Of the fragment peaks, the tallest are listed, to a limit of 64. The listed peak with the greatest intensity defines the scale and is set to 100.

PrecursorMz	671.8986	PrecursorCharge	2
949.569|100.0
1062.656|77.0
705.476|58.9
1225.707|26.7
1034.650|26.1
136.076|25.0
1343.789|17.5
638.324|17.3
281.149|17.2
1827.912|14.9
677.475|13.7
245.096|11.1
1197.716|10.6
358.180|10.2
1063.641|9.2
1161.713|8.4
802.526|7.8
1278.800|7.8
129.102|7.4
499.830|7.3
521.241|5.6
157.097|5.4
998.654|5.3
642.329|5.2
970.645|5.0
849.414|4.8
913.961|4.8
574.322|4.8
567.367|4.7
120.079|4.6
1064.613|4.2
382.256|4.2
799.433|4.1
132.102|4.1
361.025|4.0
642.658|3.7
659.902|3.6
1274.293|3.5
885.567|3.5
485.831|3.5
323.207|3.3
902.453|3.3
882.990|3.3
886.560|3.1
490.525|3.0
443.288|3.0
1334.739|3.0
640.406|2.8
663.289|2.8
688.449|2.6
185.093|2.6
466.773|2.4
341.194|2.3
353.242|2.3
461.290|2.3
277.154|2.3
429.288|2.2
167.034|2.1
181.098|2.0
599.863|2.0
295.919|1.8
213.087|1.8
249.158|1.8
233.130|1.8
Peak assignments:
  281.149 y2
  638.324 y5
  382.256 b3
  705.476 b6
  353.242 b6^2
  802.526 b7
  949.569 b8
  1062.656 b9
  1225.707 b10
  574.322 y5-CH4SO
  461.290 b4-H2O
  688.449 b6-NH3
  885.567 b8-CH4SO
  466.773 b8-NH3^2
  998.654 b9-CH4SO
  1161.713 b10-CH4SO
  1034.650 a9
  1197.716 a10
  245.096 internal PM[Oxidation]
  249.158 internal LY-CO
  277.154 internal LY
  358.180 internal IPM[Oxidation]
  521.241 internal PM[Oxidation]LY
  136.076 imm Y
Leading candidate: KPRPIIPM[Oxidation]LYV [99%]
Mods: oxidation on M8
Formula: C64H107N15O14S
Error: -1.2 ppm
Cleavages seen: 6 of 10
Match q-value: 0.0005
From protein: Lysine-specific demethylase 4B (KDM4B, O94953)
Position in protein: 521-531
Measured neutral mass: 1341.783 Da

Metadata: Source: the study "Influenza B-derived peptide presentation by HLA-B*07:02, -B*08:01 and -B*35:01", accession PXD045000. Sample species: Homo sapiens. Sample conditions: strain: C1R.B*07:02; material: B-lymphoblastoid cells; genotype: transfected with HLA-B*07:02; treatment: uninfected; extract: HLA class I peptides immunopurified with W6/32 antibody; fraction: pool 7. Enzyme field: none; sample not digested. Instrument used: Q Exactive.